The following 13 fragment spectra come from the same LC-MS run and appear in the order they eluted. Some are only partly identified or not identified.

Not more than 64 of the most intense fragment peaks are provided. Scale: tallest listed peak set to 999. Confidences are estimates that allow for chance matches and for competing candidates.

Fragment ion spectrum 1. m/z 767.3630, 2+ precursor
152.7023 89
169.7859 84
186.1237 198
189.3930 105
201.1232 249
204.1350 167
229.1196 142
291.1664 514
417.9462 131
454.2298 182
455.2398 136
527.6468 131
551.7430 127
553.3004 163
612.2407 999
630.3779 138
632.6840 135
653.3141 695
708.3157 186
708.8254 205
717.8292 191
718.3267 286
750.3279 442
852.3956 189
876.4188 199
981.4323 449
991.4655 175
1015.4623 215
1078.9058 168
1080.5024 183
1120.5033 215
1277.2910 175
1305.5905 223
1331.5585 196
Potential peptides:
1. VEGKEDH[Carbamidomethyl]EVYSGK (70%)
2. VEGKEDHE[Carbamidomethyl]VYSGK (5%)
Fragment matches for the leading candidate:
y2-H2O	186.12
a2	201.12
y2	204.14
b2	229.12
y3	291.17
y4	454.23
y9-H2O^2	551.74
y5	553.30
y11^2	653.31
y12-H2O^2	708.83
y12^2	717.83
y12^2 iso1	718.33
b7	852.40
y7	876.42
b8	981.43
y8	991.47
b9	1080.50
y9	1120.50
y11	1305.59

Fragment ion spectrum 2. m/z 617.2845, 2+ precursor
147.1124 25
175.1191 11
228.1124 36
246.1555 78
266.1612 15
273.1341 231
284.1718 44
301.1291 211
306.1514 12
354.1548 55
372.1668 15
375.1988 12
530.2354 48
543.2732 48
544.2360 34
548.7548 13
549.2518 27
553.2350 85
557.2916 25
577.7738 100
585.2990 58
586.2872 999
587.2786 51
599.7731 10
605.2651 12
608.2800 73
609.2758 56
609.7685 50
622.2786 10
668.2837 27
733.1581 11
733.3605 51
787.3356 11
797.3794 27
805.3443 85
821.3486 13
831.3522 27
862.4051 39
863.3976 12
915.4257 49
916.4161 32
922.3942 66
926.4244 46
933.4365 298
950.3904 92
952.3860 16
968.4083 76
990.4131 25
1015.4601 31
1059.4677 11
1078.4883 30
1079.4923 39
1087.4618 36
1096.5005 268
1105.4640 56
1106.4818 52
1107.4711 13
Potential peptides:
1. HYAEALNEHK with a sodium ion in place of a proton (+21.982 Da); the site is not settled (90%)
Organism: Bdellovibrio bacteriovorus
Fragment matches:
y1	147.11
y2-H2O	266.16
a2	273.13
y2	284.17
b2	301.13
b3-H2O	354.15
b3	372.17
b9^2	544.24
y9^2	548.75
p-H2O^2	608.28
y6	733.36
y7	862.41
y8-H2O	915.43
y8-NH3	916.42
y8	933.44
b8	950.39
a9	1059.47
y9-H2O	1078.49
y9-H2O iso1	1079.49
b9	1087.46
y9	1096.50

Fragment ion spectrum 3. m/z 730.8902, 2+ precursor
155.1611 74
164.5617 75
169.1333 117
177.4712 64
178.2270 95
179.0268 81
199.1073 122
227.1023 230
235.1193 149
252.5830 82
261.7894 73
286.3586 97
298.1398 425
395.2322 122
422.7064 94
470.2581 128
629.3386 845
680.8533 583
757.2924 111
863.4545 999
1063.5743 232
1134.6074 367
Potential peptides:
1. VPEASLPHPHTFK isolated at M+1 (99%)
Calculated mass: 1458.7619 Da
Organism: Bdellovibrio bacteriovorus
Residues whose order the peaks leave open: P2-E3, S5-L6, P7-H8, P9-H10, T11-K13
Fragment matches:
a2	169.13
int PE-CO	199.11
int PE	227.10
int PH	235.12
int PEA	298.14
y3	395.23
y5	629.34
y12^2	680.85
y7	863.45
y9	1063.57
y10	1134.61

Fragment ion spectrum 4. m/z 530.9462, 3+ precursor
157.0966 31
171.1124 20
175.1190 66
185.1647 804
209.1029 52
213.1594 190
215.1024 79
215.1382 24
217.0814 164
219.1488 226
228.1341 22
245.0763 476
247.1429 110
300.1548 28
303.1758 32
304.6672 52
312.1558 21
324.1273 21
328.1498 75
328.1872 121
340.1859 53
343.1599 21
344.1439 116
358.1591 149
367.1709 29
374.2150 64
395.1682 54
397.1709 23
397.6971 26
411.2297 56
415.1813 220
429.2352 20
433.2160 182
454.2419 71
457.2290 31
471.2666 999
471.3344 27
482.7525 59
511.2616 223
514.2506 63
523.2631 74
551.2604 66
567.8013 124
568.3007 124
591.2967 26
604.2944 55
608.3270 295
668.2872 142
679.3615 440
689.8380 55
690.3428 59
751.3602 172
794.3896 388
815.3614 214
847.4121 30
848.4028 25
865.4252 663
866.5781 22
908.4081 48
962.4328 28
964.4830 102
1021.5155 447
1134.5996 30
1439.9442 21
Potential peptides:
1. IVDELGVADAHPAGAR (99%)
Calculated mass: 1589.8162 Da
Precursor error: +0.4 ppm
Residues whose order the peaks leave open: I1-V2, G14-A15
Fragment matches:
int GV	157.10
int LG	171.11
y1	175.12
a2	185.16
int AH	209.10
b2	213.16
int VD	215.10
int DE-CO	217.08
int GVA	228.13
int DE	245.08
int ELG	300.15
y3	303.18
y6^2	304.67
int DAH	324.13
b3	328.19
y7^2	340.19
int GVAD	343.16
int VDE	344.14
int DEL	358.16
y4	374.22
int ADAH	395.17
y8^2	397.70
int DELG	415.18
a4	429.24
y9^2	433.22
y5-NH3	454.24
b4	457.23
y5	471.27
y10^2	482.75
y11^2	511.26
y12^2	567.80
y12^2 iso1	568.30
y6-NH3	591.30
y6	608.33
y7	679.36
y14^2	689.84
y14^2 iso1	690.34
y8	794.39
y9-H2O	847.41
y9-NH3	848.40
y9	865.43
y11	1021.52
y12	1134.60

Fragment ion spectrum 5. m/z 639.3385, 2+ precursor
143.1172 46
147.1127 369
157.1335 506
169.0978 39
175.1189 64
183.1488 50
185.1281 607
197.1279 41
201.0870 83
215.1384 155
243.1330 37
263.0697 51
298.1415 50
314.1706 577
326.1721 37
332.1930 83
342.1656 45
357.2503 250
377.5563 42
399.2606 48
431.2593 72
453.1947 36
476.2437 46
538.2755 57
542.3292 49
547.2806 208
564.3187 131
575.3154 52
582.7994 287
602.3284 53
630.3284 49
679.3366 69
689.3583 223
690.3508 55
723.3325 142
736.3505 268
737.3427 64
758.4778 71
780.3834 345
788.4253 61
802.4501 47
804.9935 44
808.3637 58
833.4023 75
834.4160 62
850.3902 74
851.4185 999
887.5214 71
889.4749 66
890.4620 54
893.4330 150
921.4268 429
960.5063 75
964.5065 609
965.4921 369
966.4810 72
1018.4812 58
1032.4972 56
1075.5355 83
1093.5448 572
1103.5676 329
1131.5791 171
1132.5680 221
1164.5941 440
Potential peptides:
1. IAEIATDNAPIK with a sodium ion in place of a proton (+21.982 Da) (unlocalised) (90%)
Organism: Bdellovibrio bacteriovorus
Fragment matches:
y1	147.11
a2	157.13
int AP	169.10
b2	185.13
int AE	201.09
int EI-CO	215.14
int EI	243.13
b3	314.17
y3	357.25
y10-H2O^2	538.28
y5	542.33
y10^2	547.28
y11^2	582.80
p-H2O^2	630.33
y6	679.34
b7	736.35
y7	780.38
y8-H2O	833.40
b8	850.39
y8	851.42
a9	893.43
b9	921.43
y9	964.51
b10	1018.48
y10-H2O	1075.54
y10	1093.54
a11	1103.57
b11	1131.58
y11	1164.59

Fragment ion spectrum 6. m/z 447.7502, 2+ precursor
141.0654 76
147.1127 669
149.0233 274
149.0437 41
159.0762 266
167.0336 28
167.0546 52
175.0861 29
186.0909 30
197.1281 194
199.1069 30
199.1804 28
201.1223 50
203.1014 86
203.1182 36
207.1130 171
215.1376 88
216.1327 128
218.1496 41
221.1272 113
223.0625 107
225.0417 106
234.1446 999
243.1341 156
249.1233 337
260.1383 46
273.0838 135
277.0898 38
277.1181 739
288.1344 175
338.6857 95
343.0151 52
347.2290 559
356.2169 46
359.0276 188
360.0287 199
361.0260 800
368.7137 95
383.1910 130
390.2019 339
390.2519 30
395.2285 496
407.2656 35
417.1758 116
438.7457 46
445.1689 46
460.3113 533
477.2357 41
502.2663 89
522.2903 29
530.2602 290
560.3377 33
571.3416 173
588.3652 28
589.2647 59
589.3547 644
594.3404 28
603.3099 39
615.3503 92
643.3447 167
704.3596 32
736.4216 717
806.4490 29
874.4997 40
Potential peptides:
1. GTFEIISK (70%)
2. GTFELISK (25%)
Fragment matches for the leading candidate:
b2-H2O	141.07
y1	147.11
b2	159.08
int IS	201.12
int EI-CO	215.14
y2-H2O	216.13
int TF-CO	221.13
y2	234.14
int EI	243.13
int TF	249.12
int FE	277.12
b3-H2O	288.13
y3	347.23
int EII	356.22
y6^2	368.71
int FEI	390.20
b4-H2O	417.18
p-H2O^2	438.75
y4	460.31
b5-H2O	530.26
y5-H2O	571.34
y5	589.35
b6-H2O	643.34
y6	736.42

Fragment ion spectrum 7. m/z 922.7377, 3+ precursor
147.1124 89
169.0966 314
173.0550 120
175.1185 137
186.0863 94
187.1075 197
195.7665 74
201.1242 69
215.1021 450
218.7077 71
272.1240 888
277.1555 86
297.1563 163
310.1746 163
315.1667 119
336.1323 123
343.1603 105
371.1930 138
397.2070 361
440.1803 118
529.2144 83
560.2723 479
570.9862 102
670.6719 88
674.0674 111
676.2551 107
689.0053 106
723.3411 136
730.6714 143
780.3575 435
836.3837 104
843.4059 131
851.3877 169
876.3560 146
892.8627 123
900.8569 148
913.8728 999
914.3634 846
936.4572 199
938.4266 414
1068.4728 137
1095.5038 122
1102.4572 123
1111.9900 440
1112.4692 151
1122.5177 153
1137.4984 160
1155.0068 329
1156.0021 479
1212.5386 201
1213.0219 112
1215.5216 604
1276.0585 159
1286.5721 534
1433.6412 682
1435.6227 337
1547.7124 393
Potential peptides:
1. VDGANSSC[Carbamidomethyl]SFGHIFAGGYSAGYYSYK isolated at M+1 (99%)
Calculated mass: 2764.1864 Da
Organism: Bdellovibrio bacteriovorus
Residues whose order the peaks leave open: V1-D2, S6-I13, G16-Y18
Fragment matches:
y1	147.11
int DG	173.06
int AN	186.09
a2	187.11
b2	215.10
b3	272.12
y2	310.17
a4	315.17
b4	343.16
y3	397.21
b5-NH3	440.18
y4	560.27
y5	723.34
y6	780.36
y7	851.39
y8	938.43
y21^2	1155.01
y11	1215.52
y24^2	1276.06
y12	1286.57
y13	1433.64

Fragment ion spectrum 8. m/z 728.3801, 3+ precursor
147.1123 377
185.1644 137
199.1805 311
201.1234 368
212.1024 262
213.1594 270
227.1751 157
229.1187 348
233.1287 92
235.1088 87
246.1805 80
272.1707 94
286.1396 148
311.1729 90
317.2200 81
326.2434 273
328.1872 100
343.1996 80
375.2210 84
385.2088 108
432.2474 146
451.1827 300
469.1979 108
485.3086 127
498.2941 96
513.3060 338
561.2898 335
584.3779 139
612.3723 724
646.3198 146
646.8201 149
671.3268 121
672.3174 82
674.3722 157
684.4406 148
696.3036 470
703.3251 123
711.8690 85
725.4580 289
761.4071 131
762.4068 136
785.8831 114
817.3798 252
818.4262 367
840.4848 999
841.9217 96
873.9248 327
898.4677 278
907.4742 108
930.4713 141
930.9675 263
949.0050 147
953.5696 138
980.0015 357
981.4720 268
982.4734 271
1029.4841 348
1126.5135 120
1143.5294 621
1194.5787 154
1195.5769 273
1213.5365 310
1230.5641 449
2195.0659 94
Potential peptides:
1. KVDGLVLDLSNN[Ammonia-loss]GGGSLEDAVK (50%)
2. KVDGLVLDLSN[Ammonia-loss]NGGGSLEDAVK (20%)
Fragment matches for the leading candidate:
y1	147.11
int LV-CO	185.16
int LS	201.12
int LV	213.16
int LD	229.12
y2	246.18
int DGL	286.14
y3	317.22
int LVL	326.24
int VLD	328.19
b3	343.20
int VDGL	385.21
y4	432.25
a5	485.31
b5	513.31
y5	561.29
a6	584.38
b6	612.37
y6	674.37
b15^2	711.87
b7	725.46
y7	761.41
y8	818.43
b8	840.48
b9	953.57
y11	1029.48
y12-NH3	1126.51
y12	1143.53
y13-NH3	1213.54
y13	1230.56

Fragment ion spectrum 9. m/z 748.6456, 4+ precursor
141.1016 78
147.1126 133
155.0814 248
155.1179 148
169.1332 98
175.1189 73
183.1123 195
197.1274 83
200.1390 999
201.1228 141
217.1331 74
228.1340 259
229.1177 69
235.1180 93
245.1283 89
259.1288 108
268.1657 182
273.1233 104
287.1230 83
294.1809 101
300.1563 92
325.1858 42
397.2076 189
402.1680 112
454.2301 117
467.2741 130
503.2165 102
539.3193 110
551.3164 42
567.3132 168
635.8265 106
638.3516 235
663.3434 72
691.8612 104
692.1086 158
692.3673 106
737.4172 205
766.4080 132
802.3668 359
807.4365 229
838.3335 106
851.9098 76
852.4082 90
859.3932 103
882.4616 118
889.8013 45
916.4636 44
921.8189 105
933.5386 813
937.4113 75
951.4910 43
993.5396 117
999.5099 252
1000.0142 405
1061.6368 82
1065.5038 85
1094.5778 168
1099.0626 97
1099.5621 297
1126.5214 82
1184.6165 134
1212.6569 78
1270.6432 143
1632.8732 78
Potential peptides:
1. NIPGLEGIAQPHMGWNDVKPVVSSGLFK isolated at M+1 (90%)
Calculated mass: 2989.5484 Da
Organism: Bdellovibrio bacteriovorus
Residues whose order the peaks leave open: N1-I2, G4-I8, A9-Q10, P11-H12, G14-V18, P20-V21, S24-L26
Fragment matches:
y1	147.11
a2	200.14
b2	228.13
int IPG	268.17
y2	294.18
int GLE	300.16
b3	325.19
int PGLE	397.21
int PGLEG	454.23
y9^2	467.27
y5	551.32
int PGLEGI	567.31
y6	638.35
b7-H2O	663.34
y7	737.42
y16^2	882.46
y26^3	921.82
y9	933.54
b10	993.54
y18^2	999.51
y18^2 iso1	1000.01
y10	1061.64
y20^2	1099.06
y20^2 iso1	1099.56
y15	1632.87

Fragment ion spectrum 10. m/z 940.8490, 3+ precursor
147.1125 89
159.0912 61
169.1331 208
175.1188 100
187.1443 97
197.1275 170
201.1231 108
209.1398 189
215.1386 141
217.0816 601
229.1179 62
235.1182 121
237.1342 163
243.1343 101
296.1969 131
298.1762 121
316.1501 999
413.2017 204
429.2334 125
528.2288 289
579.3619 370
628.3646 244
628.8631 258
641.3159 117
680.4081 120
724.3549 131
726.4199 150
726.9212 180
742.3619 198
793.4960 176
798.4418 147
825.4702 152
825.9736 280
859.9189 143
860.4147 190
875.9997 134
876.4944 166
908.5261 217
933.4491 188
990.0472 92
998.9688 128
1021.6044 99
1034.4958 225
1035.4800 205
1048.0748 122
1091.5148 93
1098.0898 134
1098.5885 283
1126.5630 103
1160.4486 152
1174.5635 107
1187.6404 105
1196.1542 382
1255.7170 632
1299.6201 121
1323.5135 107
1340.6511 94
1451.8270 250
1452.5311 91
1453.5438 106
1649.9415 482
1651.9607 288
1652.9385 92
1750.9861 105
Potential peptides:
1. TDVLPVTDDLTPTPVPHLDLTPPPIR isolated at M+1 (99%)
Calculated mass: 2818.5117 Da
Organism: Bdellovibrio bacteriovorus
Residues whose order the peaks leave open: T1-D2, P5-V6, T7-D8, D9-L10, P12-T13, P14-V15, P16-H17, P22-I25
Fragment matches:
int PV-CO	169.13
y1	175.12
int LT-CO	187.14
int PV	197.13
int VT	201.12
int LT	215.14
b2	217.08
int DL	229.12
int PH	235.12
int PVT	298.18
b3	316.15
int PVTD	413.20
b4	429.23
int PVTDD	528.23
y5	579.36
y11^2	628.36
y11^2 iso1	628.86
int PVTDDL	641.32
y6	680.41
y13^2	726.42
y13^2 iso1	726.92
y7	793.50
y15^2	825.47
y15^2 iso1	825.97
y16^2	876.00
y16^2 iso1	876.49
y8	908.53
y18^2	990.05
y9	1021.60
y20^2	1098.09
y20^2 iso1	1098.59
y22-NH3^2	1187.64
y22^2	1196.15
y11	1255.72
y13	1451.83
y15	1649.94
y16	1750.99

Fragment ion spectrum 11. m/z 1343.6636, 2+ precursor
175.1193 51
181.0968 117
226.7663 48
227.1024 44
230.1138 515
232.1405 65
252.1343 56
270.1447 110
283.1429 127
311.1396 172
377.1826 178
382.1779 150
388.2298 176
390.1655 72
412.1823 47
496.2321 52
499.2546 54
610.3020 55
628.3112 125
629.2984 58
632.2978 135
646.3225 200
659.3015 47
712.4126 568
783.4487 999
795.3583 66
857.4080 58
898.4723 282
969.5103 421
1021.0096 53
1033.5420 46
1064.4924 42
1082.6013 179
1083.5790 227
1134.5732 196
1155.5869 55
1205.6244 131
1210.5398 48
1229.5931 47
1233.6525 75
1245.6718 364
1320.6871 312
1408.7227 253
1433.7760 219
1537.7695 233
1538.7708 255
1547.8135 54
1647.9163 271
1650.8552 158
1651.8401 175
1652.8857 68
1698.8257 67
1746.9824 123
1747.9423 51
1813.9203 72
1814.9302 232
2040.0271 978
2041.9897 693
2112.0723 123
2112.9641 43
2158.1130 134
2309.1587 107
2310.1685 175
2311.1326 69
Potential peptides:
1. TQFPTAPEYLEYYLADAPVQGVGR isolated at M+1 (99%)
Calculated mass: 2684.3122 Da
Organism: Bdellovibrio bacteriovorus
Residues whose order the peaks leave open: T1-Q2, P4-A6, P7-E8, P18-Q20, G21-V22
Fragment matches:
y1	175.12
int PE	227.10
b2	230.11
y2	232.14
int PTA-H2O	252.13
int PTA	270.14
b3	377.18
y4	388.23
int PEY	390.17
b6-H2O	628.31
b6-NH3	629.30
int PEYLE	632.30
b6	646.32
int PTAPEY	659.30
y7	712.41
y8	783.45
int PEYLEY	795.36
y9	898.47
y10	969.51
y11	1082.60
y12	1245.67
y13	1408.72
y14	1537.77
y14 iso1	1538.77
y15	1650.86
b14-H2O	1698.83
y16	1813.92
y16 iso1	1814.93
y18	2040.03
y21	2309.16
y21 iso1	2310.17

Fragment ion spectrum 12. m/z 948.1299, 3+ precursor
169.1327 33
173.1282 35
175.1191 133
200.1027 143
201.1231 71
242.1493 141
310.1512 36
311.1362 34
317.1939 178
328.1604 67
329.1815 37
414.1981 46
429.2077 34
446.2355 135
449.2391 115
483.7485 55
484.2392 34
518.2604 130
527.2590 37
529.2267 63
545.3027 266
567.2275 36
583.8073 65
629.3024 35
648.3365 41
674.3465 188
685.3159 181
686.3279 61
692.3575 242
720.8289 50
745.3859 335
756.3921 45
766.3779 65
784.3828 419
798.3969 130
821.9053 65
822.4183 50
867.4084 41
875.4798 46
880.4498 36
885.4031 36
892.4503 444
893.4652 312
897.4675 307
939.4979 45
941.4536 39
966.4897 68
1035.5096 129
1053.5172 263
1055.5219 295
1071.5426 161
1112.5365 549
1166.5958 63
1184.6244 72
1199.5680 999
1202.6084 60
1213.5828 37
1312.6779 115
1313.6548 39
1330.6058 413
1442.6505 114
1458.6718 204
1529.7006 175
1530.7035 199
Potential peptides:
1. VPSQTDGVLSSLQAQMSGYFAEVEAAR isolated at M+1 (98%)
Calculated mass: 2840.3651 Da
Organism: Bdellovibrio bacteriovorus
Residues whose order the peaks leave open: V1-G7
Fragment matches:
a2	169.13
int LS-CO	173.13
y1	175.12
int QA	200.10
int LS	201.12
int LQ	242.15
int YF	311.14
y3	317.19
int QAQ	328.16
int SLQ	329.18
int PSQT	414.20
y4-NH3	429.21
y4	446.24
int PSQTD	529.23
y5	545.30
y6	674.35
b7	685.32
y13-H2O^2	720.83
y7	745.39
a8	756.39
b8-H2O	766.38
b8	784.38
b9-NH3	880.45
y8	892.45
b9	897.47
b10-H2O	966.49
b11-H2O	1053.52
y9	1055.52
b11	1071.54
y10	1112.54
b12-H2O	1166.60
b12	1184.62
y11	1199.57
b13	1312.68
y12	1330.61
y13	1458.67
y14	1529.70
y14 iso1	1530.70

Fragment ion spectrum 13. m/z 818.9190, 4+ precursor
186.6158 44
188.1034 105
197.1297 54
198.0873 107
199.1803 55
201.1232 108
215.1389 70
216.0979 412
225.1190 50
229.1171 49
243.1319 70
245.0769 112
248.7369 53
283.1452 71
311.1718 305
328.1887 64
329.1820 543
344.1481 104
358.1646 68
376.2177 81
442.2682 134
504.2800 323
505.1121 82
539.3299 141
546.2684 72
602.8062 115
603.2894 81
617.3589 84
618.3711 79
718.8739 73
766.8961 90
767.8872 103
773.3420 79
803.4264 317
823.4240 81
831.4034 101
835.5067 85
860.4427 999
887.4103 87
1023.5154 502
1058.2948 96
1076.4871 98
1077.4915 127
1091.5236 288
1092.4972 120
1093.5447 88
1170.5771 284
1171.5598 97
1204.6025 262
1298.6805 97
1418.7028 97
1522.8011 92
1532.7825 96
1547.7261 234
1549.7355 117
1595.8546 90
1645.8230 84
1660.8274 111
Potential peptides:
1. NTILPDIRPDYYALVDELFYGGEIGATQK isolated at M+1 (90%)
Calculated mass: 3270.6449 Da
Organism: Bdellovibrio bacteriovorus
Residues whose order the peaks leave open: N1-T2, P5-Y11, Y12-A13, V15-L18, G22-E23, G25-A26, T27-K29
Fragment matches:
a2	188.10
int TI-H2O	197.13
b2-H2O	198.09
int DI-CO	201.12
int TI	215.14
b2	216.10
int DI	229.12
int EL	243.13
int DE	245.08
b3-H2O	311.17
int LVD	328.19
b3	329.18
int VDE	344.15
y3	376.22
b4	442.27
y5	504.28
y6	617.36
b13^2	766.90
y8	803.43
b14^2	823.42
y9	860.44
y10	1023.52
y11	1170.58
b11	1298.68
b13	1532.78

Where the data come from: Sample conditions: organism: Bdellovibrio bacteriovorus; material: cells; extract: whole cell extract; method: Q Exactive, HCD, 120 min gradient. The protease here was trypsin. Ion dissociation was performed by HCD.